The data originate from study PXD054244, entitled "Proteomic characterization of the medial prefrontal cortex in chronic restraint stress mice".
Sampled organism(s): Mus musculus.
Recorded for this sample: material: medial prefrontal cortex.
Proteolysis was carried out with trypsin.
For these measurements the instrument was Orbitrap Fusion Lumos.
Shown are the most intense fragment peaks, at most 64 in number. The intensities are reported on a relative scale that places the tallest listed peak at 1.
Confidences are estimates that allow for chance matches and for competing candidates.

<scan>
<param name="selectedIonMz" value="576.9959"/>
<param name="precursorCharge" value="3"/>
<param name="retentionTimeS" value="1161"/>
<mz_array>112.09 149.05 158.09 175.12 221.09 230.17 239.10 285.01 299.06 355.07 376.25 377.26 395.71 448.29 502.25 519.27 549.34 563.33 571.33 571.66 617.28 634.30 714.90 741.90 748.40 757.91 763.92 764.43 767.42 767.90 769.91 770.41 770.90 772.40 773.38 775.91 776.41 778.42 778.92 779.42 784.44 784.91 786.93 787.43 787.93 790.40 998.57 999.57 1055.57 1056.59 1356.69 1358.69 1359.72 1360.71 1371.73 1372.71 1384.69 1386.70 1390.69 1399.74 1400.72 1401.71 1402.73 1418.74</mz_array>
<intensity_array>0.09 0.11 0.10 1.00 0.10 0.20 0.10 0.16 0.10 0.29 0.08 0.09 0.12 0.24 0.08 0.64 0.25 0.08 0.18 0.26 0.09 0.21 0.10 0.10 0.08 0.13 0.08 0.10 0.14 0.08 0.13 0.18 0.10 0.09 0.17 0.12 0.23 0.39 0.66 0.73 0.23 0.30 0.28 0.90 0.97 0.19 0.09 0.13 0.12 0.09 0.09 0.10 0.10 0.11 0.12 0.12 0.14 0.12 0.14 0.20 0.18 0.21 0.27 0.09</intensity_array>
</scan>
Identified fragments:
175.12,y1 +R
519.27,y4 +NMV
634.30,y5 +D
790.40,y6 +R
395.71,y6^2+
158.09,y1-NH3
502.25,y4-NH3
773.38,y6-NH3
112.09,imm R-NH3
Match: (+304.21)-SK(+304.21)DRDNMVR (prob. 0.99)
PTMs: a TMTpro tag on the N-terminus and a TMTpro tag on K2
Mass error: +3.5 ppm
Bonds covered: 4 of 8
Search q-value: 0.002
Protein match: Plasma membrane calcium-transporting ATPase 4 (Atp2b4, Q6Q477)
Residues: 617-625
Precursor neutral mass: 1727.966 Da
Stretches of unproven order: S1-D3, N6-V8